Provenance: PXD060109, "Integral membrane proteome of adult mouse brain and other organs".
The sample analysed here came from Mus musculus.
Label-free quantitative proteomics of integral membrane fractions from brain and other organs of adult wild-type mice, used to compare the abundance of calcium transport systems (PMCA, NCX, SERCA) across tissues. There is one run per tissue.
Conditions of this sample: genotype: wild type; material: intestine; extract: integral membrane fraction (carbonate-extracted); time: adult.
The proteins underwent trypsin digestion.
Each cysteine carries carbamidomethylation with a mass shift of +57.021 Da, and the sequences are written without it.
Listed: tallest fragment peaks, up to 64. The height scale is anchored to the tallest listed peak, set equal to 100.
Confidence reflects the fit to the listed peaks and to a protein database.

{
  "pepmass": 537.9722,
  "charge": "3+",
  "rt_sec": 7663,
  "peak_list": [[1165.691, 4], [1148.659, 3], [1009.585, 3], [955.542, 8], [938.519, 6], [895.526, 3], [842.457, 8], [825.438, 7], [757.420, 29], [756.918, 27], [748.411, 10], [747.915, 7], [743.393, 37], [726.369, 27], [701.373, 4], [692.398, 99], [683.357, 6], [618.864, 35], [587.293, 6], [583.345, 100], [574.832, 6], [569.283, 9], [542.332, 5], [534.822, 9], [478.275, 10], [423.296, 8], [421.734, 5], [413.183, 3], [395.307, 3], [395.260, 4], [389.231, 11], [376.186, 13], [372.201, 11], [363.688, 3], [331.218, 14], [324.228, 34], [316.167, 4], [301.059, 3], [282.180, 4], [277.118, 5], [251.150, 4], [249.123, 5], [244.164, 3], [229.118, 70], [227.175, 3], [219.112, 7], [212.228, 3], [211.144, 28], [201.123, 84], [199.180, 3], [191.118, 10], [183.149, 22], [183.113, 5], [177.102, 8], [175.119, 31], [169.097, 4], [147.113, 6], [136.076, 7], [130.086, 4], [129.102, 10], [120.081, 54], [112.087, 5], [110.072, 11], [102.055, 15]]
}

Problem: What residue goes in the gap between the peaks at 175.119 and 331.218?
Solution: That is a gap of 156.099, so it matches arginine (R) (residue mass 156.101).

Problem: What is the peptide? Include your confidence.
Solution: VEFAPLLVPWERR
Posterior probability: 99%

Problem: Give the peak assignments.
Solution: 102.055 is imm(E), 112.087 is imm(R-17), 120.081 is imm(F), 169.097 is internal-AP, 175.119 is y1, 183.149 is internal-PL-28, 191.118 is internal-FA-28, 199.180 is internal-LL-28, 201.123 is a2, 211.144 is internal-PL, 219.112 is internal-FA, 227.175 is internal-LL, 229.118 is b2, 249.123 is internal-EF-28, 277.118 is internal-EF, 282.180 is internal-APL, 316.167 is internal-FAP, 324.228 is internal-PLL, 331.218 is y2, 363.688 is y5-17^2, 372.201 is y5^2, 376.186 is b3, 413.183 is internal-PWE, 421.734 is y6^2, 423.296 is internal-PLLV, 478.275 is y7^2, 534.822 is y8^2, 569.283 is internal-PWER, 574.832 is y9-17^2, 583.345 is y9^2, 618.864 is y10^2, 692.398 is y11^2, 726.369 is y5-17, 743.393 is y5, 747.915 is y12-18^2, 748.411 is y12-17^2, 756.918 is y12^2, 757.420 is y12^2 isotope, 825.438 is y6-17, 842.457 is y6, 938.519 is y7-17, 955.542 is y7, 1148.659 is y9-17, 1165.691 is y9

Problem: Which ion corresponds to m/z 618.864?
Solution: The ion observed at m/z 618.864 is y10^2. It represents the last 10 residues (APLLVPWERR), charge 2+.

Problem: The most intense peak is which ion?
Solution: Peak at m/z 583.345, assigned y9^2: the last 9 residues (PLLVPWERR), charge 2+.

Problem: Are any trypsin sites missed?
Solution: The enzyme failed to cut after R12, giving a count of 1.